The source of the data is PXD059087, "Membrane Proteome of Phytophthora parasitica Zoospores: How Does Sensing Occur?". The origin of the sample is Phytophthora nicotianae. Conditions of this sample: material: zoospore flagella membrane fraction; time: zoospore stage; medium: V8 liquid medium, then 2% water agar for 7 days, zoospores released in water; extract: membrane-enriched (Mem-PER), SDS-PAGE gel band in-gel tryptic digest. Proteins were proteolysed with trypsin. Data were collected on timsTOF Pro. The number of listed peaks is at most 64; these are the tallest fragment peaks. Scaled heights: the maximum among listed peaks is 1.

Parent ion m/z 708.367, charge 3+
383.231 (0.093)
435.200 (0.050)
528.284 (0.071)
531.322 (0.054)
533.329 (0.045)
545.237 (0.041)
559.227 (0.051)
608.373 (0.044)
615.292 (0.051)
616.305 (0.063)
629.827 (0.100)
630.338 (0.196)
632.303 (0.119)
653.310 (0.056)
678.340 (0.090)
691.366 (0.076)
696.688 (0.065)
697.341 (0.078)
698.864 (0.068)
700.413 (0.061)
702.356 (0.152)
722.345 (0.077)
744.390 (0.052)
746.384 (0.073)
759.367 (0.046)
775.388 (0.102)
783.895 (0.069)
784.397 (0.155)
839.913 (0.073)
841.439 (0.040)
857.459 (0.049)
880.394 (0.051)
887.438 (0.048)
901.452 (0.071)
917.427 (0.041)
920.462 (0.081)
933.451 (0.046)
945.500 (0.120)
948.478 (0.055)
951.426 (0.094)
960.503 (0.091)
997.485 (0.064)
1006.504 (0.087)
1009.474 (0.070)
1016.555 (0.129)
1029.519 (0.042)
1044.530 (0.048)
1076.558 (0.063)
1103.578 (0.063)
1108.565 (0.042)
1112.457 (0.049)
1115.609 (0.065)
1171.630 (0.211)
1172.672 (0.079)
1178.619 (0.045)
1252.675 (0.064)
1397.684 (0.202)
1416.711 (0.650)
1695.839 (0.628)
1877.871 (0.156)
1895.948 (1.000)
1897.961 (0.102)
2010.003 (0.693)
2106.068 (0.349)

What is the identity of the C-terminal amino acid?
Lysine [K].

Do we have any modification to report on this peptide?
None.

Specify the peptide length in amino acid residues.
It has 19 residues.

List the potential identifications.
{"LNSLENAEHVASLLNQQDK": "almost certain, 99%"}

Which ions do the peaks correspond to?
632.303 y5; 945.500 y8 +SLL; 1016.555 y9 +A; 1115.609 y10 +V; 1252.675 y11 +H; 691.366 y12^2 +E; 783.895 y14^2 +NA; 1695.839 y15 +E; 1895.948 y17 +SL; 948.478 y17^2; 2010.003 y18 +N; 746.384 b14^2; 841.439 y7-17; 775.388 y14-17^2; 839.913 y15-17^2; 702.356 parent-18^3